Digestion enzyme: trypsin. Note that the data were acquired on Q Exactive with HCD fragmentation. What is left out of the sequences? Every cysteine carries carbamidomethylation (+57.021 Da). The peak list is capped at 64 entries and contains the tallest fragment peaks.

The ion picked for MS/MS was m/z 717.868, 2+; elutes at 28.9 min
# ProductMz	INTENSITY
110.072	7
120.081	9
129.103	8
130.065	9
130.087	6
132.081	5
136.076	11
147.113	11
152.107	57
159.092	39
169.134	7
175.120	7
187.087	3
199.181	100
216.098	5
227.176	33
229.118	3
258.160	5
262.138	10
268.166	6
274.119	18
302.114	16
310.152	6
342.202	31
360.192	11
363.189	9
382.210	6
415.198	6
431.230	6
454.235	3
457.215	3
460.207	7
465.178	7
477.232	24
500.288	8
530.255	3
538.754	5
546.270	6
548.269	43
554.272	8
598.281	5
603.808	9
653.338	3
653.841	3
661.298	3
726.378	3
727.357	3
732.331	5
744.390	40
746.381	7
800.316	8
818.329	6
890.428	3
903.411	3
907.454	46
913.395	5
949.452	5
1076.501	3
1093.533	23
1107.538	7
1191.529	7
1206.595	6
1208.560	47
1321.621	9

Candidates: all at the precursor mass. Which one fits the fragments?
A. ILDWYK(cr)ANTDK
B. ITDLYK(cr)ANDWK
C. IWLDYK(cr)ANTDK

A, sequence ILDWYK(cr)ANTDK.

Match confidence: almost certain, 99%
Ions assigned: y(1)-H2O+ 129.103, y(1)-NH3+ 130.087, imm. Y 136.076, y(1)+ 147.113, imm. W 159.092, a(2)+ 199.181, internal NT 216.098, b(2)+ 227.176, internal LD 229.118, y(2)+ 262.138, internal K(cr)A 268.166, internal DW-CO 274.119, internal DW 302.114, b(3)+ 342.202, internal YK(cr) 360.192, y(3)+ 363.189, internal K(cr)AN 382.210, internal LDW 415.198, internal YK(cr)A 431.230, y(7)++ 454.235, y(4)-NH3+ 460.207, internal DWY 465.178, y(4)+ 477.232, y(5)-H2O+ 530.255, y(8)-NH3++ 538.754, internal WYK(cr) 546.270, y(5)+ 548.269, internal DWYK(cr) 661.298, y(6)-H2O+ 726.378, y(6)-NH3+ 727.357, y(6)+ 744.390, y(7)-NH3+ 890.428, y(7)+ 907.454, y(8)-NH3+ 1076.501, y(8)+ 1093.533, y(9)-NH3+ 1191.529, y(9)+ 1208.560